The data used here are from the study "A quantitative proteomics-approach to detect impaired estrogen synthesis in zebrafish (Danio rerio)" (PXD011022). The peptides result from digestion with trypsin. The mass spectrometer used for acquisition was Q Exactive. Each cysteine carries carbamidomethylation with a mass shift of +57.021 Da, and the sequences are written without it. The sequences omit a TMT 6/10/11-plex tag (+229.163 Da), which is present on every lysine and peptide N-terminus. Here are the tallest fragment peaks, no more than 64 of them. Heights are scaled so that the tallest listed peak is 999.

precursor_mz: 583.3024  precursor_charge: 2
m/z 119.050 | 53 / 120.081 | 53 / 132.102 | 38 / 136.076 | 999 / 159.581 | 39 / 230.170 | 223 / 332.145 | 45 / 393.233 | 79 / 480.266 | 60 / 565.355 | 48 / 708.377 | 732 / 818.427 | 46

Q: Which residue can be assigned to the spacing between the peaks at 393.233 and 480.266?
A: A gap of 87.033 fits serine (S), residue mass 87.032.

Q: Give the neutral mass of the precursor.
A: Computed: 1164.590 Da. Method: (m/z − 1.00728) × 2.

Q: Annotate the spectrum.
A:
ion	m/z
y1	132.102
imm. Y	136.076
whole tag	230.170
b1	393.233
b2	480.266
a3	565.355
b4	708.377

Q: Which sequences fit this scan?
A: YSLDYYL
Confidence in the match: 95%
Runners-up: nothing close